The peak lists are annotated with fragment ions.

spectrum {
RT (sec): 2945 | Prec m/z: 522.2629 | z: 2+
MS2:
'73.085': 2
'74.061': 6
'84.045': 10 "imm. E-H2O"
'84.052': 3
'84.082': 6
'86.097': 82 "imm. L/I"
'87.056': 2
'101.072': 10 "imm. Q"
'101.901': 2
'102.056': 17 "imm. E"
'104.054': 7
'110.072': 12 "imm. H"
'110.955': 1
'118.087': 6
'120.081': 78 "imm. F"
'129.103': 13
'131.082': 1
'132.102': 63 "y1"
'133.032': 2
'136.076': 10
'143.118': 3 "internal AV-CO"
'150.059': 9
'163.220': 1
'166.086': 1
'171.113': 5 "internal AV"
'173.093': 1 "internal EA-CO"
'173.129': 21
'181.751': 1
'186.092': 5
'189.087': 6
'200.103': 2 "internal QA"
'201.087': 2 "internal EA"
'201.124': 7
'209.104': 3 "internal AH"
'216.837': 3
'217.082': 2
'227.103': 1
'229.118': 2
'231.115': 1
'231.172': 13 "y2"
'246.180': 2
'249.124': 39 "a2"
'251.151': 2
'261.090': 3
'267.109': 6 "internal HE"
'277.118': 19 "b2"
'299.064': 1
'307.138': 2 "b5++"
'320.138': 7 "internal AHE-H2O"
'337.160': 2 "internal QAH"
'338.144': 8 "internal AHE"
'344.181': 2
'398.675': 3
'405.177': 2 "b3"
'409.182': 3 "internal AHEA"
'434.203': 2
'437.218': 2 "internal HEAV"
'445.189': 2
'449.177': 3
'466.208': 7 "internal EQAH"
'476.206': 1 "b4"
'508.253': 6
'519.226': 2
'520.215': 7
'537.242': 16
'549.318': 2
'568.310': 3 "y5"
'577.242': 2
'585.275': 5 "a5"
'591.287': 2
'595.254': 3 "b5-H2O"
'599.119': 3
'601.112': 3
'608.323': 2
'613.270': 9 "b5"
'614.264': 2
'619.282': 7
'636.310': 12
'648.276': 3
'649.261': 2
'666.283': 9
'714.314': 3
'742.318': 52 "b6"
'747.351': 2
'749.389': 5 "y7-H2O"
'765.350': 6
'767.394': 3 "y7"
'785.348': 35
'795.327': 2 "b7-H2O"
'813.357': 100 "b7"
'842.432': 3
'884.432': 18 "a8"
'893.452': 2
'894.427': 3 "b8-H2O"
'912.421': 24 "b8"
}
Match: FEQAHEAVI (confidence 0.99)
PTMs: none
Molecular formula: C47H70N12O15
Theoretical neutral mass: 1042.5084 Da
Precursor mass error: +2.8 ppm
Backbone bonds with an ion: 7 of 8
Source protein: Unconventional myosin-X (MYO10, Q9HD67)
Position in protein: 1808-1816
Observed mass: 1042.511 Da

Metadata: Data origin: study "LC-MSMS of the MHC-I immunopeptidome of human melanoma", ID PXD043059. The analysed material came from Homo sapiens. Sample details: extract: MHC class I immunoprecipitated peptides. Which protease was used? None; the peptides were measured undigested. Recorded on orbitrap.